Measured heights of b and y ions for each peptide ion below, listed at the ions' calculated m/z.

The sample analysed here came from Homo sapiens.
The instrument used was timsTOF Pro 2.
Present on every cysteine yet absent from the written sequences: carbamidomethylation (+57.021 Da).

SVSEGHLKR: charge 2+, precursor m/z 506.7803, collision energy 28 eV
m=826.453;h=100 <y7>
m=610.378;h=23 <y5>
m=553.357;h=14 <y4>
m=303.214;h=13 <y2>
m=274.140;h=10 <b3>
m=739.421;h=8 <y6>
m=838.442;h=8 <b8>
m=597.263;h=7 <b6>
m=710.347;h=6 <b7>
m=416.298;h=6 <y3>
m=403.182;h=4 <b4>

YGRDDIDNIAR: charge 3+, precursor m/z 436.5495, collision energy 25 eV
m=473.283;h=100 <y4>
m=572.789;h=73 <y10++>
m=304.127;h=51 <b5++>
m=607.247;h=50 <b5>
m=377.193;h=49 <b3>
m=588.310;h=39 <y5>
m=246.156;h=38 <y2>
m=949.401;h=38 <b8>
m=835.358;h=30 <b7>
m=701.394;h=28 <y6>
m=359.240;h=27 <y3>
m=475.204;h=19 <b8++>
m=720.331;h=19 <b6>
m=492.220;h=17 <b4>
m=816.421;h=12 <y7>

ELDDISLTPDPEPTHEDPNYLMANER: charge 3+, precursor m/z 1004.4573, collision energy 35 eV
m=956.928;h=100 <y16++>
m=1062.968;h=91 <y18++>
m=1113.492;h=76 <y19++>
m=1213.550;h=63 <y21++>
m=473.188;h=59 <b4>
m=1170.034;h=59 <y20++>
m=586.272;h=56 <b5>
m=887.436;h=48 <b8>
m=952.923;h=43 <b17++>
m=620.282;h=38 <y5>
m=843.881;h=37 <y14++>
m=1196.545;h=37 <b21++>
m=554.266;h=36 <y9++>
m=1327.606;h=34 <y23++>
m=489.242;h=32 <y4>
m=733.366;h=30 <y6>
m=1099.515;h=30 <b10>
m=786.388;h=25 <b7>
m=1107.525;h=18 <y9>
m=418.204;h=17 <y3>
m=673.304;h=14 <b6>
m=1222.552;h=7 <y10>
m=1270.092;h=7 <y22++>

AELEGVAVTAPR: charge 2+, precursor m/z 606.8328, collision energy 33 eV
m=614.362;h=100 <y6>
m=770.452;h=63 <y8>
m=314.171;h=42 <b3>
m=444.257;h=31 <y4>
m=713.430;h=23 <y7>
m=899.495;h=22 <y9>
m=443.214;h=19 <b4>
m=543.325;h=14 <y5>
m=343.209;h=14 <y3>
m=1012.579;h=13 <y10>
m=599.304;h=12 <b6>
m=870.457;h=12 <b9>
m=941.494;h=10 <b10>
m=201.087;h=8 <b2>
m=1141.621;h=8 <y11>
m=500.235;h=7 <b5>
m=670.341;h=7 <b7>
m=272.172;h=6 <y2>
m=769.409;h=5 <b8>

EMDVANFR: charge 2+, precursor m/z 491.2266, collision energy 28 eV
m=507.267;h=100 <y4>
m=721.363;h=75 <y6>
m=261.090;h=39 <b2>
m=436.230;h=29 <y3>
m=606.336;h=28 <y5>
m=322.187;h=27 <y2>
m=852.403;h=18 <y7>